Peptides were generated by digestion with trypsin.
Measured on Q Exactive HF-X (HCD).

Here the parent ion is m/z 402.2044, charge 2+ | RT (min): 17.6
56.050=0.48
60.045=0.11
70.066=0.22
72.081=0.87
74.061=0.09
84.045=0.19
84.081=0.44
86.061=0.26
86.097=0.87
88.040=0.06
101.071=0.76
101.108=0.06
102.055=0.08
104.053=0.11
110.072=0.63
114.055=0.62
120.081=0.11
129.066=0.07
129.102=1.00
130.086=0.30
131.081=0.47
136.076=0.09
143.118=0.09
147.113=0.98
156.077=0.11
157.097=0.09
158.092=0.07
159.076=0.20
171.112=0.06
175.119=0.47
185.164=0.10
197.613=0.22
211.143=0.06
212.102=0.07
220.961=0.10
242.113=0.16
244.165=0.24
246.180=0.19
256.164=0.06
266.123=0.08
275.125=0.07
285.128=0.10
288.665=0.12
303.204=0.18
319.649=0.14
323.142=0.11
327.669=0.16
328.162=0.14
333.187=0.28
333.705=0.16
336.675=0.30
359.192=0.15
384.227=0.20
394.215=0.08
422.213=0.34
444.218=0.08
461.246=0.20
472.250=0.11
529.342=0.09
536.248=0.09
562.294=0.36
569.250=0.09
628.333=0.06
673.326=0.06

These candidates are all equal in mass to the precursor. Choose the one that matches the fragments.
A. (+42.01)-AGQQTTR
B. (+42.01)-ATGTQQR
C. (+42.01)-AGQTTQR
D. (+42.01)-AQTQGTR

(+42.01)-AQTQGTR, choice D. Ion matches (b and y): 2 for A, 2 for B, 2 for C and 6 for D.

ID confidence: 0.99
Fragment annotation: {"Imm-Q": 101.071, "b(1)": 114.055, "y(1)": 175.119, "y(5)": 562.294, "y(6)-H2O++": 336.675, "y(3)": 333.187, "a(1)": 86.061, "y(4)": 461.246, "Imm-Q-NH3": 84.045, "b(2)": 242.113, "Imm-T": 74.061, "y(4)-NH3": 444.218, "y(1)-NH3": 158.092, "y(6)-NH3": 673.326}